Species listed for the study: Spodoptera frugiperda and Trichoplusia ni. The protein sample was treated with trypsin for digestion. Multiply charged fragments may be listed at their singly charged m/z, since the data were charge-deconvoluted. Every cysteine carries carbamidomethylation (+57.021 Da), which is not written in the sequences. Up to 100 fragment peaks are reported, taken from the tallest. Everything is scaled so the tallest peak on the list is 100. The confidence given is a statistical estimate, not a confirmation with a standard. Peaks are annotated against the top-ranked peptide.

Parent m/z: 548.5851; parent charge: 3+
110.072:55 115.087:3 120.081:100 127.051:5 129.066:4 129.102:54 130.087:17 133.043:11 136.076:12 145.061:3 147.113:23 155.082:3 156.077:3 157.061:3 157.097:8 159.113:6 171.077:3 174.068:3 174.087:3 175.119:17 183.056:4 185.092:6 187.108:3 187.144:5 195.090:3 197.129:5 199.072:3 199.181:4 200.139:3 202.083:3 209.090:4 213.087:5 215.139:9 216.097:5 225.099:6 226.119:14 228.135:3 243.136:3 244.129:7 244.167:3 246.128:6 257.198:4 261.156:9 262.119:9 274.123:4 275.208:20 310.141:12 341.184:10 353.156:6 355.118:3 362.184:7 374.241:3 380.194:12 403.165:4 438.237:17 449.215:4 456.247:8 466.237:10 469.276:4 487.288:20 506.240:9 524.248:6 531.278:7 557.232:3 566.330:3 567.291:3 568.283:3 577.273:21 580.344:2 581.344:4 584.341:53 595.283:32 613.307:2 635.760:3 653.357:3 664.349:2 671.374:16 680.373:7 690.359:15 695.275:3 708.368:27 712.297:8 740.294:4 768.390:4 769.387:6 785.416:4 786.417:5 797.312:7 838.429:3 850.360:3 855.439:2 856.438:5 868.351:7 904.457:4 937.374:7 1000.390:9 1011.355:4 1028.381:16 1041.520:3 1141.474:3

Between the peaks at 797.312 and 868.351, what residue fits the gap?
The observed gap, 71.039, agrees with the residue mass of alanine (A), 71.037.

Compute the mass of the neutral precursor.
With 1.00728 as the proton mass, (m/z − 1.00728) × 3 = 1642.733 Da.

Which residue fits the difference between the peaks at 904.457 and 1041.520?
Subtraction gives 137.063, which matches the residue mass of histidine (H) (137.059).

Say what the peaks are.
120.081	imm. F
110.072	imm. H
129.102	y1-H2O
147.113	y1
130.087	y1-NH3
1028.381	b9
133.043	a1
1000.390	a9
261.156	y2
712.297	a6
797.312	b7
868.351	b8
244.129	y2-NH3
403.165	CLE internal
740.294	b6
904.457	y8
374.241	y3
355.118	b3
635.760	b11(2+)
1041.520	y9
1141.474	b10

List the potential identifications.
CGHTFHGACLELNK [99%]

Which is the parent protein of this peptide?
BLOC-2 complex member HPS5 homolog (LOC118271173, A0A9R0D776, Spodoptera frugiperda), residues 991 to 1004 (not unique: other genes encoding it, 1).

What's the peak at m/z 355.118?
m/z 355.118: b3, the first 3 residues (CGH), charge 1+.